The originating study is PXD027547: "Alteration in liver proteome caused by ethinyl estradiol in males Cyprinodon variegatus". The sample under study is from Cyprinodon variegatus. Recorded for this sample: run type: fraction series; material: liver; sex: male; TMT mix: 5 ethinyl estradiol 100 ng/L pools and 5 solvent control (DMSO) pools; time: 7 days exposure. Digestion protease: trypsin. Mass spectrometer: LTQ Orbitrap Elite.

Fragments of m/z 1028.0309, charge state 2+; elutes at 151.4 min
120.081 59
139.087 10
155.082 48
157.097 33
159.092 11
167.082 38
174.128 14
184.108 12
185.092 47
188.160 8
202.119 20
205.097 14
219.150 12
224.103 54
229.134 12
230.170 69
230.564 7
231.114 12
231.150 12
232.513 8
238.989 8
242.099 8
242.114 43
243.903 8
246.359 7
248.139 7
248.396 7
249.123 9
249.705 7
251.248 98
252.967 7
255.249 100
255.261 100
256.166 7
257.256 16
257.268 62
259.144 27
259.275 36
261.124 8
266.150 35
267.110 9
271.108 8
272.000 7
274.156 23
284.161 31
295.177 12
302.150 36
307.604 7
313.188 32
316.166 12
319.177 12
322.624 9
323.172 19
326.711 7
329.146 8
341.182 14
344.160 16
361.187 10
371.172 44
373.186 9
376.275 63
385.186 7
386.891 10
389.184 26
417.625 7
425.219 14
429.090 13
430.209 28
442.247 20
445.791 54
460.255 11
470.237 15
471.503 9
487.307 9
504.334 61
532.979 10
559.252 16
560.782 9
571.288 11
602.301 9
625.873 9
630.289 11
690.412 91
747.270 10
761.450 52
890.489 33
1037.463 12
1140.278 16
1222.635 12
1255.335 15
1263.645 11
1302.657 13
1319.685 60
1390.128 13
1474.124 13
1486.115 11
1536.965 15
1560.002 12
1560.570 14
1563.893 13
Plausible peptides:
#1 FGPSVFTPGFQEAWQK[TMT6plex] [99%]
Chemical formula: C96[13C]4H140N21[15N]O25
Calculated mass: 2054.0465 Da
Explained intensity: 42%
Backbone bonds with an ion: 10 of 15
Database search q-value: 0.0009
Organism: Cyprinodon variegatus
Assignments: 690.41 (y3), 230.17 (whole tag), 376.28 (y1), 504.33 (y2), 1319.69 (y9), 120.08 (imm(F)), 224.10 (int GPS-H2O), 761.45 (y4), 371.17 (b4-H2O), 242.11 (int GPS), 302.15 (b3), 266.15 (int PSV-H2O), 890.49 (y5), 284.16 (int PSV), 430.21 (int PGFQ), 389.18 (b4), 274.16 (a3), 559.25 (int PGFQE), 470.24 (b5-H2O), 341.18 (int GPSV), 205.10 (b2), 1302.66 (y9-NH3), 1222.64 (y8), 159.09 (imm(W)), 630.29 (int PGFQEA), 361.19 (a4), 487.31 (y2-NH3), 329.15 (int QEA)